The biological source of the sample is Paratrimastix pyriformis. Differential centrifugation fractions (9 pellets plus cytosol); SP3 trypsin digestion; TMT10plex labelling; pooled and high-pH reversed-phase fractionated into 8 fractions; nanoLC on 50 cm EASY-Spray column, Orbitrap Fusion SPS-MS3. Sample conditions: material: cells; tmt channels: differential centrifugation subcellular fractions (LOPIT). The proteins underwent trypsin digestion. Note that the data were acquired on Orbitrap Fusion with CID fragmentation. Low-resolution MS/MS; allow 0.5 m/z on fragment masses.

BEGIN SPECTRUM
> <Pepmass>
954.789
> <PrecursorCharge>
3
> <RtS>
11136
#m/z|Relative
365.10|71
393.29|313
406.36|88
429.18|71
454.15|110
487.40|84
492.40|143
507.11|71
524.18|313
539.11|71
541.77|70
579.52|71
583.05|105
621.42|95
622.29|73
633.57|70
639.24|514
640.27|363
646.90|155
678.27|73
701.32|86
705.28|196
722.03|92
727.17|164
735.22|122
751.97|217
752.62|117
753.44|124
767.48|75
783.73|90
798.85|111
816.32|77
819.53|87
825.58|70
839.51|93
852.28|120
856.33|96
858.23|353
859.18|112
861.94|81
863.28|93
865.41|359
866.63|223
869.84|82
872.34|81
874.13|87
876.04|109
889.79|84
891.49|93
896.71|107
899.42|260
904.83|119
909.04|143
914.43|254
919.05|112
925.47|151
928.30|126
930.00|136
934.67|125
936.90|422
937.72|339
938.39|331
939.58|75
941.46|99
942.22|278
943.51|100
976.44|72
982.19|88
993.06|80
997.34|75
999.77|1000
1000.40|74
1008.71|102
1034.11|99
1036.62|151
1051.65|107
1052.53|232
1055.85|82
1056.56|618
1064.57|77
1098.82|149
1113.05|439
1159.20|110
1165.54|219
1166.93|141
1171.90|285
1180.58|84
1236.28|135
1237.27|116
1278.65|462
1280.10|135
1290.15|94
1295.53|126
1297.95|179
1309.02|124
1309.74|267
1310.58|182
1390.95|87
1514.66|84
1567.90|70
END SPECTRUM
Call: [TMT6plex]-YVEN[Deamidated]GNEEIFEEQWLIDMFAR - 55% or [TMT6plex]-YVENGN[Deamidated]EEIFEEQWLIDMFAR - 40%
Taxon: Paratrimastix pyriformis
Assigned peaks, taking the likeliest candidate:
365.10,a1
393.29,y3 or b1
492.40,b2
507.11,y4-NH3
524.18,y4
621.42,b3
639.24,y5
865.41,y7
914.43,y14^2
999.77,b14^2
1036.62,b7
1051.65,y8
1165.54,b8
1278.65,b9
1309.02,b19^2